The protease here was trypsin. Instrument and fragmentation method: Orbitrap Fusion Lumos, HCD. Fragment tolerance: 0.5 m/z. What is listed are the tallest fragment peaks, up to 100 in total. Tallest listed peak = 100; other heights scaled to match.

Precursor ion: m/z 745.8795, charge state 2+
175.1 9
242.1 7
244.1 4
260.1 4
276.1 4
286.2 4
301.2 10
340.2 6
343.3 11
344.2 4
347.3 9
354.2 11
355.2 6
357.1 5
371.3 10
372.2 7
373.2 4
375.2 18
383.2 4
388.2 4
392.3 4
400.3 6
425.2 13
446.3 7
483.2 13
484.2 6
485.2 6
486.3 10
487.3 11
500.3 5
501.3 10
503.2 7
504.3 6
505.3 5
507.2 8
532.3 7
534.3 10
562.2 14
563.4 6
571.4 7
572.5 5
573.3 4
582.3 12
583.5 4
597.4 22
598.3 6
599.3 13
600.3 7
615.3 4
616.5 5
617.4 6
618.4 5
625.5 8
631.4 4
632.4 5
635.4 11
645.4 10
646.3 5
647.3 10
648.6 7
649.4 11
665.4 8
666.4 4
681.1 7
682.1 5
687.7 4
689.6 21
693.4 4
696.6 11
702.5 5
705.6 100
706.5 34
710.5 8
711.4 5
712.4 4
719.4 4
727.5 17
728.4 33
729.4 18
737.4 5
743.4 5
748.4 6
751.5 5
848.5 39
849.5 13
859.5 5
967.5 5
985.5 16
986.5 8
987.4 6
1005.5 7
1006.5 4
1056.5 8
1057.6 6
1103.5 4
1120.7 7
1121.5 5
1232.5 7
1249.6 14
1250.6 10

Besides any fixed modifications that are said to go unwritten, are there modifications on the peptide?
No, none to report.

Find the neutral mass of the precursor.
1489.744 Da, the result of (m/z minus 1.00728) times 2.

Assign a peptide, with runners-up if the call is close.
LKEDEQIKDNMK
Certainty: 0.99

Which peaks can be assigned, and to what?
mz,ion
242.1,b2
260.1,y2-H2O
343.3,a3
354.2,b3-NH3
371.3,b3
392.3,y3
486.3,b4
507.2,y4
597.4,b5-H2O
615.3,b5
635.4,y5
689.6,y11++
743.4,b6
748.4,y6
859.5,y7-NH3
967.5,b8-NH3
1005.5,y8
1006.5,y8 isotope
1103.5,y9-NH3
1232.5,y10-NH3
1249.6,y10
1250.6,y10 isotope

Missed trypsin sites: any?
2; cleavage was missed after K2 and K8.

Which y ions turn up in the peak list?
y3, y4, y5, y6, y8, y10 and y11.

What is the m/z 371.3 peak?
You are looking at b3 at m/z 371.3, which corresponds to the first 3 residues (LKE), charge 1+.